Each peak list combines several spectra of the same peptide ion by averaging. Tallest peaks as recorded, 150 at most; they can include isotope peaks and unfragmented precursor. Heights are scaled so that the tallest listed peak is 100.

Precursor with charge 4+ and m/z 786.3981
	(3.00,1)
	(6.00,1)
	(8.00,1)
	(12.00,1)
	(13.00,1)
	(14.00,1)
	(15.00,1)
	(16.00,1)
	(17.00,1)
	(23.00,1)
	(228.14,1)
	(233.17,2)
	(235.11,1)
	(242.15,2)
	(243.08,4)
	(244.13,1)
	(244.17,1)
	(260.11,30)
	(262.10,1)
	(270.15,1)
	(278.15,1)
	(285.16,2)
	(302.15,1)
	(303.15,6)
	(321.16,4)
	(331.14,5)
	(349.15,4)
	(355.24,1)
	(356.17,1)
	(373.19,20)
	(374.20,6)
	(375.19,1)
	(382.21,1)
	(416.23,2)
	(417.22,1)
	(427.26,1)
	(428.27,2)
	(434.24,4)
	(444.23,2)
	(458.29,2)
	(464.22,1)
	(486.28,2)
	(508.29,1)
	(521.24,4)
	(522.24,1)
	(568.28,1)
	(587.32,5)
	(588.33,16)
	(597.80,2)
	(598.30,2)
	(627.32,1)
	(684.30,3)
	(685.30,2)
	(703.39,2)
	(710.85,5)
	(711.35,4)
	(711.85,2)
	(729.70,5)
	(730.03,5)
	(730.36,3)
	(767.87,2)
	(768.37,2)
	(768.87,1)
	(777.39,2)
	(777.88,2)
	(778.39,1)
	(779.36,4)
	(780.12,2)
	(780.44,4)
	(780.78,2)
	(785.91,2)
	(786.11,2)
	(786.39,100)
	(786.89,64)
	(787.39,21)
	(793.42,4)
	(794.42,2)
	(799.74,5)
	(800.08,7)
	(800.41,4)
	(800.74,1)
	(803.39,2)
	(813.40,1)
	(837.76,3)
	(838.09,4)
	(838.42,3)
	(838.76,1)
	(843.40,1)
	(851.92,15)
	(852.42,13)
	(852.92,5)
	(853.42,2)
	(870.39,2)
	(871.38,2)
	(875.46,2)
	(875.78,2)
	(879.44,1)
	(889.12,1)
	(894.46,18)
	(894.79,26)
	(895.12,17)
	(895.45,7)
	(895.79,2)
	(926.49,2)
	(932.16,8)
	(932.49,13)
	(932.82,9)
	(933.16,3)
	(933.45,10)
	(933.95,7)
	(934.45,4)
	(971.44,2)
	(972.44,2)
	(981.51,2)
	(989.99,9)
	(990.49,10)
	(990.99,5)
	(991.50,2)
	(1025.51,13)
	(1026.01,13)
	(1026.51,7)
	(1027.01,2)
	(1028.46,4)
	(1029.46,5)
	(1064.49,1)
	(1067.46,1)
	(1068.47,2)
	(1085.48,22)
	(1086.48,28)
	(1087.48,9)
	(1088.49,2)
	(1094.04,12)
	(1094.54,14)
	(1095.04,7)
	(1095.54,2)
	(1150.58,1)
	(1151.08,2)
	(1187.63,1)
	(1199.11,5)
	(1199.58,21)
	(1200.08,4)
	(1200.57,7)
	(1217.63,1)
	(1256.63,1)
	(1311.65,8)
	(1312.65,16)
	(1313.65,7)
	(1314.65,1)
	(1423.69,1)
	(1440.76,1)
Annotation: 597.80 y11^2+, 710.85 y13^2+, 767.87 y14^2+, 803.39 y15^2+, 851.92 y16^2+, 568.28 y16^3+, 933.45 y17^2+, 989.99 y18^2+, 1025.51 y19^2+, 1094.04 y20^2+, 729.70 y20^3+, 1150.58 y21^2+, 1199.11 y22^2+, 799.74 y22^3+, 837.76 y23^3+, 875.46 y24^3+, 894.46 y25^3+, 932.16 y26^3+, 349.15 b4, 1440.76 b14, 843.40 y16-17^2+, 331.14 b4-18, 444.23 b5-18, 321.16 a4, 228.14 int LN, 235.11 int SF, 285.16 int GLN, 382.21 int GLNP, 598.30 y11^2+ iso1, 711.35 y13^2+ iso1, 711.85 y13^2+ iso2, 730.03 y20^3+ iso1, 730.36 y20^3+ iso2, 768.37 y14^2+ iso1, 768.87 y14^2+ iso2, 800.08 y22^3+ iso1, 800.41 y22^3+ iso2, 800.74 y22^3+ iso3, 838.09 y23^3+ iso1, 838.42 y23^3+ iso2, 838.76 y23^3+ iso3, 852.42 y16^2+ iso1, 852.92 y16^2+ iso2, 853.42 y16^2+ iso3, 875.78 y24^3+ iso1, 894.79 y25^3+ iso1, 895.12 y25^3+ iso2, 895.45 y25^3+ iso3, 932.49 y26^3+ iso1, 932.82 y26^3+ iso2, 933.16 y26^3+ iso3, 933.95 y17^2+ iso1, 934.45 y17^2+ iso2, 990.49 y18^2+ iso1, 990.99 y18^2+ iso2, 991.50 y18^2+ iso3, 1026.01 y19^2+ iso1, 1026.51 y19^2+ iso2, 1027.01 y19^2+ iso3, 1094.54 y20^2+ iso1, 1095.04 y20^2+ iso2, 1095.54 y20^2+ iso3, 1151.08 y21^2+ iso1
Best hit: GGSFIGLNPIHALYPANPESASPYSPSSRR
Probability correct: 99%
Molecular formula: C140H212N40O43 | Species: Escherichia coli | Order taken from the database: G1-F4, P18-E19, S20-R30

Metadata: Species of origin: Escherichia coli. Fragmented by HCD.